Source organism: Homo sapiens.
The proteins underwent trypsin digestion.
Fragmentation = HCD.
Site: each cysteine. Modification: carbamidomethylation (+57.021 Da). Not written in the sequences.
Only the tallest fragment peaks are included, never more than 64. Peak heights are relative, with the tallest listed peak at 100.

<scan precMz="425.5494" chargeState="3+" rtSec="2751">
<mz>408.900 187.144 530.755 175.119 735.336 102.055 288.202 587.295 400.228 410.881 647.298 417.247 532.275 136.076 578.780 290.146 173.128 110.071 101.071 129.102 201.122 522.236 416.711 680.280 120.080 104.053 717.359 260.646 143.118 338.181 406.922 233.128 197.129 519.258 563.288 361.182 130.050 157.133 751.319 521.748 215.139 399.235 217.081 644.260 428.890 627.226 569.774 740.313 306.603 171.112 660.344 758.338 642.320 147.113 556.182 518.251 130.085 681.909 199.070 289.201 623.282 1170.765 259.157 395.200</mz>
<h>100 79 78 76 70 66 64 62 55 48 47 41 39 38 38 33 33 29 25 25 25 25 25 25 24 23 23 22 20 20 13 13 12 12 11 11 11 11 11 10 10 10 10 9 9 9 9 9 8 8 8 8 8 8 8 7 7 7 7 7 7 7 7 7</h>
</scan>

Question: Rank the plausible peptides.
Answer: TLREQDDELR - very high

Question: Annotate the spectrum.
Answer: 175.119 y1; 288.202 y2; 417.247 y3; 532.275 y4; 647.298 y5; 530.755 y8^2; 587.295 y9^2; 215.139 b2; 399.235 y3-H2O; 758.338 y6-NH3; 521.748 y8-H2O^2; 522.236 y8-NH3^2; 578.780 y9-NH3^2; 197.129 b2-H2O; 187.144 a2; 101.071 Imm-Q; 102.055 Imm-E